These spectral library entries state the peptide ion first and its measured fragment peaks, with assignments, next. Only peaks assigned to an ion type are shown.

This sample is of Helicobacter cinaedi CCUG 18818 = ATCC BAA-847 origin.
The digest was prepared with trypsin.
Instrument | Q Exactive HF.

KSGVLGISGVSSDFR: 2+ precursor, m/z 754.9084
120.081 16 F immonium
158.092 38 y1-NH3
175.119 32 y1
244.130 17 internal SGV
322.188 100 y2
372.226 15 b4
457.315 18 a5
485.310 10 b5
655.416 19 b7
746.404 13 precursor-NH3^2+
767.367 22 y7
854.402 54 y8
967.485 17 y9
1024.508 83 y10
1137.590 69 y11
1187.617 20 b13
1293.661 21 y13
1380.720 29 y14
Match probability: 0.99

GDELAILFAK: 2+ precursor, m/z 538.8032
102.055 33 E immonium
120.081 22 F immonium
129.102 24 y1-H2O
130.086 14 y1-NH3
145.061 38 a2
147.113 39 y1
157.134 15 internal LA-CO
173.056 93 b2
185.127 28 internal LA
199.181 8 internal IL-CO
200.140 13 y2-H2O
201.123 5 y2-NH3
215.139 15 internal EL-CO
218.150 62 y2
227.175 10 internal IL
233.165 7 internal LF-CO
243.135 17 internal EL
245.077 16 internal DE
261.161 11 internal LF
284.088 15 b3-H2O
298.212 55 internal LAI
302.098 60 b3
332.197 13 internal LFA
358.159 6 internal DEL
365.217 81 y3
374.246 9 internal ILF
445.280 17 internal AILF
478.303 73 y4
486.217 8 b5
591.387 58 y5
662.423 100 y6
775.508 43 y7
904.549 12 y8
Match probability: 0.99